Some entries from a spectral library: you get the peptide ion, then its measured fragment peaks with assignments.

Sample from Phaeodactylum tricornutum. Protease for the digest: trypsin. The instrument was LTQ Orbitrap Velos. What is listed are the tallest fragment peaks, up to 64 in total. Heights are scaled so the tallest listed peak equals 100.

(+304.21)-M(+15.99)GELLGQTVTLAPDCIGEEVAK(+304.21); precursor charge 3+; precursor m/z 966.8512
<pre>
  mz: 173.128, relInt: 5, ion: int TV-CO
  mz: 175.118, relInt: 4
  mz: 201.122, relInt: 6, ion: int TV
  mz: 201.184, relInt: 4
  mz: 212.103, relInt: 5
  mz: 213.087, relInt: 5, ion: int PD
  mz: 215.139, relInt: 7, ion: int TL
  mz: 219.194, relInt: 9
  mz: 223.201, relInt: 5
  mz: 269.124, relInt: 9
  mz: 284.160, relInt: 20, ion: int TVT-H2O
  mz: 302.170, relInt: 6, ion: int TVT
  mz: 305.210, relInt: 6, ion: intact tag
  mz: 316.096, relInt: 17, ion: int PDC
  mz: 376.200, relInt: 7
  mz: 401.182, relInt: 6
  mz: 429.179, relInt: 8, ion: int PDCI
  mz: 432.742, relInt: 15
  mz: 451.315, relInt: 27, ion: y1
  mz: 452.246, relInt: 8, ion: b1
  mz: 461.251, relInt: 6
  mz: 522.351, relInt: 32, ion: y2
  mz: 525.278, relInt: 6
  mz: 553.802, relInt: 4
  mz: 566.305, relInt: 5
  mz: 566.800, relInt: 44
  mz: 575.805, relInt: 45
  mz: 602.339, relInt: 5
  mz: 615.244, relInt: 5, ion: int PDCIGE
  mz: 616.334, relInt: 21
  mz: 621.418, relInt: 18, ion: y3
  mz: 638.303, relInt: 11, ion: b3
  mz: 657.853, relInt: 23
  mz: 666.856, relInt: 24
  mz: 675.864, relInt: 29
  mz: 682.851, relInt: 21, ion: y10++
  mz: 744.294, relInt: 5
  mz: 750.468, relInt: 14, ion: y4
  mz: 751.391, relInt: 27, ion: b4
  mz: 800.483, relInt: 4, ion: b5-CH4SO
  mz: 843.354, relInt: 6
  mz: 864.478, relInt: 47, ion: b5
  mz: 879.504, relInt: 6, ion: y5
  mz: 914.382, relInt: 4
  mz: 921.496, relInt: 19, ion: b6
  mz: 922.513, relInt: 4
  mz: 936.527, relInt: 38, ion: y6
  mz: 1049.557, relInt: 38, ion: b7
  mz: 1132.594, relInt: 15, ion: b8-H2O
  mz: 1146.524, relInt: 5
  mz: 1150.603, relInt: 16, ion: b8
  mz: 1152.623, relInt: 11, ion: y8
  mz: 1249.668, relInt: 9, ion: b9
  mz: 1267.619, relInt: 5
  mz: 1332.705, relInt: 15, ion: b10-H2O
  mz: 1350.714, relInt: 8, ion: b10
  mz: 1363.694, relInt: 7
  mz: 1364.698, relInt: 100, ion: y10
  mz: 1435.735, relInt: 23, ion: y11
  mz: 1445.790, relInt: 5, ion: b11-H2O
  mz: 1463.814, relInt: 8, ion: b11
  mz: 1470.833, relInt: 7, ion: b12-CH4SO
  mz: 1534.843, relInt: 19, ion: b12
  mz: 1548.832, relInt: 5, ion: y12
</pre>
Match confidence: very high, 99%